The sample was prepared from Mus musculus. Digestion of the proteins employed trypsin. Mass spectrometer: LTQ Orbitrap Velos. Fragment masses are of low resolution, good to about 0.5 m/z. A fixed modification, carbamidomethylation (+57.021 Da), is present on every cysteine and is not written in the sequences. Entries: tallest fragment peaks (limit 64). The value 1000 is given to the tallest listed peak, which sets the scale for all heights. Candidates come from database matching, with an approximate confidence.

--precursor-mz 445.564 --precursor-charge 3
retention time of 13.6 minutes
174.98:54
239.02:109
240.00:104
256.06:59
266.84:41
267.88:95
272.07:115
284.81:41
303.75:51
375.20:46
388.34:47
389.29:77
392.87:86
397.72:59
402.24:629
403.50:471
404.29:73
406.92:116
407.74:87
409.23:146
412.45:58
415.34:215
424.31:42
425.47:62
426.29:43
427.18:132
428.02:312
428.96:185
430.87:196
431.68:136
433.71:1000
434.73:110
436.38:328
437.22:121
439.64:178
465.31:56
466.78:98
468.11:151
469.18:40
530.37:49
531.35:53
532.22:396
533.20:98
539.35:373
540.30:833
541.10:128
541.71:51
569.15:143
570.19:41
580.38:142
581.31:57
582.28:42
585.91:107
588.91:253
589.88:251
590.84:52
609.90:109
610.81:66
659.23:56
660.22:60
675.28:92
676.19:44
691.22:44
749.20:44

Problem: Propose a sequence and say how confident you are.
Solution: {"VRFEGCTGRPR": "confident, 99%"}

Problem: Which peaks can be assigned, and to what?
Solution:
174.98: y1
272.07: y2
428.02: y3
402.24: y7^2
466.78: y8^2
540.30: y9^2
256.06: b2
749.20: b6
468.11: y4-NH3
239.02: b2-NH3
532.22: b4 or b9^2
439.64: precursor-H2O^3
469.18: y4-NH3+i

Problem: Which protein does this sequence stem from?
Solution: Cadherin-1 (Cdh1, P09803), residues 57 to 67.

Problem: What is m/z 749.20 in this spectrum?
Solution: The peak at m/z 749.20 comes from b6, that is, the first 6 residues (VRFEGC), charge 1+.